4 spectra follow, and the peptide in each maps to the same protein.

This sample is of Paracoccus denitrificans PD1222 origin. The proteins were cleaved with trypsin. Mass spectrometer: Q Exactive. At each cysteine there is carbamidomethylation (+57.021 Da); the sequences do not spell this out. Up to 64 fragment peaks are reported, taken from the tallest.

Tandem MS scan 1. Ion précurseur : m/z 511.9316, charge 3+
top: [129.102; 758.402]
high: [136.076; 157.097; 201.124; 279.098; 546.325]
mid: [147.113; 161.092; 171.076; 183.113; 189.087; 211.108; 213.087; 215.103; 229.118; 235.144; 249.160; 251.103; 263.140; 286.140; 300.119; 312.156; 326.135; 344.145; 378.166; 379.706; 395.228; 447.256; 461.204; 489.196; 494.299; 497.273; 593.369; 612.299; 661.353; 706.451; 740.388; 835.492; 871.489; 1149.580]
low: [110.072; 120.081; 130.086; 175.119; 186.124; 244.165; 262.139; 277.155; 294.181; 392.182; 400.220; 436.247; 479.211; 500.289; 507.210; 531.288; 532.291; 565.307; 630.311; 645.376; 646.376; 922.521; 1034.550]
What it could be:
#1 GVEVDYLPDVGKDK, confident, 99%
Fragment annotation:
147.113 → y1
262.139 → y2
447.256 → y4
546.325 → y5
661.353 → y6
758.402 → y7
379.706 → y7++
871.489 → y8
436.247 → y8++
1034.550 → y9
1149.580 → y10
157.097 → b2
286.140 → b3
130.086 → y1-NH3
740.388 → y7-H2O
129.102 → a2
186.124 → int. GK
201.124 → int. VE-CO
211.108 → int. VE-H2O
213.087 → int. PD
215.103 → int. VD
229.118 → int. VE
249.160 → int. YL-CO
251.103 → int. DY-CO
277.155 → int. YL
279.098 → int. DY
312.156 → int. PDV
326.135 → int. EVD-H2O
344.145 → int. EVD
378.166 → int. VDY
392.182 → int. DYL
400.220 → int. DVGK
497.273 → int. PDVGK
507.210 → int. EVDY
612.299 → int. PDVGKD
136.076 → immonium Y

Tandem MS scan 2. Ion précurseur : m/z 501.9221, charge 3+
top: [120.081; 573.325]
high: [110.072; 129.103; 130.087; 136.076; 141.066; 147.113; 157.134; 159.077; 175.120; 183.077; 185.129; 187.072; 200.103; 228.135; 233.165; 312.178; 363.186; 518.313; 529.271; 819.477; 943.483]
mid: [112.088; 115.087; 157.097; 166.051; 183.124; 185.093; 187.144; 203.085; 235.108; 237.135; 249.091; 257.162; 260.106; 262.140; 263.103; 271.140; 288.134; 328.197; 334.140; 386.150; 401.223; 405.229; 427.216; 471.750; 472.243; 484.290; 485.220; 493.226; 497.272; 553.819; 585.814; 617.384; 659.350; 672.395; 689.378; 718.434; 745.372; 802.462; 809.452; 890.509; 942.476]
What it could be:
#1 ADFITM[Oxidation]HVPLTDK, confident, 99%
Fragment annotation:
147.113 → y1
262.140 → y2
363.186 → y3
573.325 → y5
672.395 → y6
809.452 → y7
405.229 → y7++
529.271 → y9++
585.814 → y10++
659.350 → y11++
187.072 → b2
334.140 → b3
129.103 → y1-H2O
130.087 → y1-NH3
497.272 → y9-CH4SO++
159.077 → a2
386.150 → int. TM[Oxidation]H
485.220 → int. TM[Oxidation]HV
110.072 → immonium H
120.081 → immonium F

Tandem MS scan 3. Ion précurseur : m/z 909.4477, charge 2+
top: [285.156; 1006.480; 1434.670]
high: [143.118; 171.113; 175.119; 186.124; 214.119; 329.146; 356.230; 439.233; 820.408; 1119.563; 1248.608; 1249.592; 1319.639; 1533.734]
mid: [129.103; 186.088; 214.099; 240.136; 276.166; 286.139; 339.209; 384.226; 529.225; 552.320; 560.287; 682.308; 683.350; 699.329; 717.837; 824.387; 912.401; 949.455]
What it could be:
#1 GINVDAEIGEHMLYTR, confident, 99%
Fragment annotation:
175.119 → y1
276.166 → y2
439.233 → y3
552.320 → y4
683.350 → y5
820.408 → y6
949.455 → y7
1006.480 → y8
1119.563 → y9
560.287 → y9++
1248.608 → y10
1319.639 → y11
1434.670 → y12
717.837 → y12++
1533.734 → y13
824.387 → y14++
171.113 → b2
285.156 → b3
384.226 → b4
699.329 → b7
682.308 → b7-NH3
143.118 → a2
356.230 → a4
186.124 → int. NV-CO
214.119 → int. NV
286.139 → int. VDA
329.146 → int. NVD

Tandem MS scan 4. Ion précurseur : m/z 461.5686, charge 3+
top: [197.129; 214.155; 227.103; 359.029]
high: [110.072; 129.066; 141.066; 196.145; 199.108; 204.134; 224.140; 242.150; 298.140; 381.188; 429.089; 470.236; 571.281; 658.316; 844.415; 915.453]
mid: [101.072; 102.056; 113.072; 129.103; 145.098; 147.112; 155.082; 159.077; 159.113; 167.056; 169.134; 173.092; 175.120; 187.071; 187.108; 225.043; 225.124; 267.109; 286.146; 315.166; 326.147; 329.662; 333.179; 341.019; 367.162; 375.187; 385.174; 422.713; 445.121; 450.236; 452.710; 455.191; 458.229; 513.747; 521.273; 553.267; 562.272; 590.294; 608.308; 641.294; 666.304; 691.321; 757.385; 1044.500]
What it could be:
#1 QLPEASVSTHEGK, confident, 99%
Fragment annotation:
147.112 → y1
204.134 → y2
333.179 → y3
470.236 → y4
571.281 → y5
286.146 → y5++
658.316 → y6
329.662 → y6++
757.385 → y7
844.415 → y8
422.713 → y8++
915.453 → y9
458.229 → y9++
1044.500 → y10
381.188 → y11+++
242.150 → b2
129.103 → y1-H2O
187.108 → y2-NH3
315.166 → y3-H2O
641.294 → y6-NH3
513.747 → y10-H2O++
562.272 → y11-H2O++
224.140 → b2-H2O
225.124 → b2-NH3
450.236 → b4-H2O
521.273 → b5-H2O
608.308 → b6-H2O
101.072 → a1
214.155 → a2
141.066 → int. AS-H2O
159.077 → int. AS
187.071 → int. EG
199.108 → int. PE-CO
227.103 → int. PE
267.109 → int. HE
298.140 → int. PEA
326.147 → int. STH
375.187 → int. SVST
385.174 → int. PEAS
455.191 → int. STHE
102.056 → immonium E
110.072 → immonium H

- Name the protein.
  D-3-phosphoglycerate dehydrogenase (Pden_0814, A1B082).

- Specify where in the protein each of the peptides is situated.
  GVEVDYLPDVGKDK (22-35), QLPEASVSTHEGK (117-129), ADFITMHVPLTDK (197-209), GINVDAEIGEHMLYTR (444-459).

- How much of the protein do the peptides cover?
  11%, that is 56 of 529 residues.